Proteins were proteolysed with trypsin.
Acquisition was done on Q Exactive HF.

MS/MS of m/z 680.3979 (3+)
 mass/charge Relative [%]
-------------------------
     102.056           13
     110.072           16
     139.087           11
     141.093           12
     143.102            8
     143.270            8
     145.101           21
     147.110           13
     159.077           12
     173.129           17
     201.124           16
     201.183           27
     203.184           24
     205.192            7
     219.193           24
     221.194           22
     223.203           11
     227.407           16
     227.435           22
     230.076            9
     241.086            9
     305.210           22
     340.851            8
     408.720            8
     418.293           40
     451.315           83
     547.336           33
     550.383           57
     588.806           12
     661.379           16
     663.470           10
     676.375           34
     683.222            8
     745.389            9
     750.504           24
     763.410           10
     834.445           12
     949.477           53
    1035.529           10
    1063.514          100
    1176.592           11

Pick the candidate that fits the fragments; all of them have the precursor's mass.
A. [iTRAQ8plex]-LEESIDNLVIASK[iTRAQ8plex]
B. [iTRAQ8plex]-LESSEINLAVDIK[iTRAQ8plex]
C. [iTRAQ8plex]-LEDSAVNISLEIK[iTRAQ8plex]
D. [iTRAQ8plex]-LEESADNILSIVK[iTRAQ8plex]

Chosen: D ([iTRAQ8plex]-LEESADNILSIVK[iTRAQ8plex]). Match counts for b and y ions: 5 for A, 3 for B, 3 for C and 12 for D.

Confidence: very strong, 99%
Labelled peaks: b7+ (1063.514) | y1+ (451.315) | y2+ (550.383) | b6+ (949.477) | b1+ (418.293) | b3+ (676.375) | b2+ (547.336) | y4+ (750.504) | cleaved tag (305.210) | int. LS-CO (173.129) | int. LS (201.124) | immonium E (102.056) | int. SA (159.077) | b5+ (834.445) | b8+ (1176.592) | b4+ (763.410) | y3+ (663.470) | int. DN (230.076)